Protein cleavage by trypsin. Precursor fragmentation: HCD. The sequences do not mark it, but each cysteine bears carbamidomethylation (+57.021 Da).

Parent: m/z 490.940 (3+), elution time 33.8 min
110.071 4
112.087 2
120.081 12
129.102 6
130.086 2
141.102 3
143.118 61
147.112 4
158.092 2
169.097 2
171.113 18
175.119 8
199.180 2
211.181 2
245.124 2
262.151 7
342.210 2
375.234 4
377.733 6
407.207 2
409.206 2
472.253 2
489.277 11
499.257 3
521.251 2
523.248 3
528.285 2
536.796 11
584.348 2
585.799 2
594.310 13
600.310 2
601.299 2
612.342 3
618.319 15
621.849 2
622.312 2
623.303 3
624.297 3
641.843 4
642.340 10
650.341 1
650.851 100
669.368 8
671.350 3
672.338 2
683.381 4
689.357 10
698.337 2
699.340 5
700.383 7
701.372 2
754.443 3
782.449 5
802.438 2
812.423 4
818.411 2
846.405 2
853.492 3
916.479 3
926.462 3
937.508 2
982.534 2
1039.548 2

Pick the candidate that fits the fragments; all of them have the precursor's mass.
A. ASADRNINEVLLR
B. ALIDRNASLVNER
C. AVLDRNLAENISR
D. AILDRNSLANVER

C, which is AVLDRNLAENISR. How many b and y ions does each candidate match? 2 for A, 3 for B, 17 for C and 3 for D.

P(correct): 99%
Peak annotations: 112.09 (imm R-NH3) | 143.12 (a2) | 158.09 (y1-NH3) | 171.11 (b2) | 175.12 (y1) | 245.12 (y2-NH3) | 262.15 (y2) | 375.23 (y3) | 472.25 (y4-NH3) | 489.28 (y4) | 528.29 (y9-NH3^2) | 536.80 (y9^2) | 585.80 (y10-NH3^2) | 594.31 (y10^2) | 600.31 (y5-H2O) | 601.30 (y5-NH3) | 618.32 (y5) | 641.84 (y11-H2O^2) | 642.34 (y11-NH3^2) | 650.85 (y11^2) | 669.37 (b6) | 671.35 (y6-H2O) | 689.36 (y6) | 700.38 (y12^2) | 782.45 (b7) | 802.44 (y7) | 853.49 (b8) | 916.48 (y8) | 982.53 (b9)